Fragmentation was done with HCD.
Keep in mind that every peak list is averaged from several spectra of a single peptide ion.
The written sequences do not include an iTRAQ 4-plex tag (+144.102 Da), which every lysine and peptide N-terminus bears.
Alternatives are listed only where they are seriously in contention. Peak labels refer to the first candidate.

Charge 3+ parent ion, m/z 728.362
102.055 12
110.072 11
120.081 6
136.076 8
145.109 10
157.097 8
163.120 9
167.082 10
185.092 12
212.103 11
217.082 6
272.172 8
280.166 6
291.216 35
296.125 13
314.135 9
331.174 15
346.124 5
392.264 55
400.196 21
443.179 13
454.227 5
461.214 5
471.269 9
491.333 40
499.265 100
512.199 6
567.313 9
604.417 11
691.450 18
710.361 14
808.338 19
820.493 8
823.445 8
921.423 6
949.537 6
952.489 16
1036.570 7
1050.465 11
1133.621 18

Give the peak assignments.
291.216 y1 +K
392.264 y2 +T
491.333 y3 +V
604.417 y4 +L
691.450 y5 +S
820.493 y6 +E
949.537 y7 +E
1036.570 y8 +S
1133.621 y9 +P
567.313 y9++
331.174 b2 +AD
808.338 b6
921.423 b7 +L
1050.465 b8 +E
400.196 b3-H3PO4
499.265 b4-H3PO4
710.361 b6-H3PO4
823.445 b7-H3PO4
952.489 b8-H3PO4
157.097 PS-CO internal
167.082 PS-H2O internal
185.092 PS internal
212.103 PN internal
217.082 SE internal
296.125 EPS-H2O internal
314.135 EPS internal
346.124 SEE internal
443.179 EPSE internal
454.227 PNLE internal
102.055 imm(E)
145.109 intact tag

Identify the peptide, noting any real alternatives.
ADS[Phospho]VPNLEPSEESLVTK (0.99)

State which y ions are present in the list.
y1, y2, y3, y4, y5, y6, y7, y8 and y9.